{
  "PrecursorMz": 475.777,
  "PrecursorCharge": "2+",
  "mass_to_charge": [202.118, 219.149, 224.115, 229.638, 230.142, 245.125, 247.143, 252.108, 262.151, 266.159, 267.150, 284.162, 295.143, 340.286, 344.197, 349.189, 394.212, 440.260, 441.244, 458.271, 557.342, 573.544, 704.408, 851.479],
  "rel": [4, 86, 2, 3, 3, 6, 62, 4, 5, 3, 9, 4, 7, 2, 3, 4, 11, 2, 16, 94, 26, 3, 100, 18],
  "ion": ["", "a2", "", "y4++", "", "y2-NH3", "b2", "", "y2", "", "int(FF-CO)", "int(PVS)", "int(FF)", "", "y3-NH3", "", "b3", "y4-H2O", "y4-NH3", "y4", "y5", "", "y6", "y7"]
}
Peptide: VFFVPVSR, 99%
PTMs: none; Formula: C47H71N11O10; Calculated monoisotopic mass: 949.5385 Da; Share of listed intensity explained: 95%; Cleavages seen: 5 of 7; Protein: Phycobilisome 32.3 kDa linker polypeptide, phycocyanin-associated, rod (cpcC, Q05237); Precursor neutral mass: 949.539 Da; Stretches of unproven order: P5-V6, S7-R8

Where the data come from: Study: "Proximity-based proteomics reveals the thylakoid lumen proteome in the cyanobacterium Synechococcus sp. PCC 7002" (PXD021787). Species in the dataset: Synechococcus sp. and Picosynechococcus sp. PCC 7002. Conditions of this sample: strain: PCC 7002; material: cells; medium: A+ medium, 37 °C, continuous light; treatment: biotin-phenol 2.5 mM 30 min then H2O2 10 mM 1 min (APEX2 labelling); extract: streptavidin enrichment of biotinylated proteins, on-bead trypsin digest. The peptides come from proteins digested with trypsin. Spectrometer: Q Exactive HF-X. Fragments with a clear isotope pattern were recalculated as singly charged ions.